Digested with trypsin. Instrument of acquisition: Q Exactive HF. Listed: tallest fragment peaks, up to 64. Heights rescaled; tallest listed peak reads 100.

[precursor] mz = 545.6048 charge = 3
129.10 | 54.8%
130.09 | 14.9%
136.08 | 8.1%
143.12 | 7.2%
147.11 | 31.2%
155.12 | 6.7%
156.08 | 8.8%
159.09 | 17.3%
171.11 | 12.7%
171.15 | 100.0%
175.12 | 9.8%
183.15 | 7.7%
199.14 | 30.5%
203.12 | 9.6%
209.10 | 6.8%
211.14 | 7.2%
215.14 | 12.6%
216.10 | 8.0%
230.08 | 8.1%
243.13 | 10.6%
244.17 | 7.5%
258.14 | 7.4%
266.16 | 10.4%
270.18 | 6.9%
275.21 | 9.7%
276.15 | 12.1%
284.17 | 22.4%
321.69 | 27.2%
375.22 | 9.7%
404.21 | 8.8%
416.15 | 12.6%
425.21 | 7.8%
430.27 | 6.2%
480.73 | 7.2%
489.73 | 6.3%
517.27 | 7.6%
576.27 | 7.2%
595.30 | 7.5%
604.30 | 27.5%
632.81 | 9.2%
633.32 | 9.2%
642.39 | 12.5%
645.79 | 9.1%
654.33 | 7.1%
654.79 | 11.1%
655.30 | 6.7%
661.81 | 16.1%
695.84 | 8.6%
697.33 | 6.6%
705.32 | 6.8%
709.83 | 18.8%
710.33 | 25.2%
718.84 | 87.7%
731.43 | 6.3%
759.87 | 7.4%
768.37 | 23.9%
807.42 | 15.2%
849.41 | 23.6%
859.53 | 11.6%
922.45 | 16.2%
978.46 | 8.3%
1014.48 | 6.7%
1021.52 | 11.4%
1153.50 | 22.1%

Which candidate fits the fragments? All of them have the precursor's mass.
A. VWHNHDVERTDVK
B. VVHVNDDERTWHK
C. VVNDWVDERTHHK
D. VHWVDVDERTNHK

C, VVNDWVDERTHHK.

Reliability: 0.99
Fragment annotation:
129.10  y1-H2O
130.09  y1-NH3
147.11  y1
159.09  immonium W
171.15  a2
199.14  b2
230.08  internal-ND
266.16  y2-H2O
284.17  y2
404.21  y6 2+
416.15  internal-NDW
595.30  y9-H2O 2+
604.30  y9 2+
661.81  y10 2+
709.83  y11-H2O 2+
710.33  y11-NH3 2+
718.84  y11 2+
768.37  y12 2+
807.42  y6
922.45  y7
1021.52  y8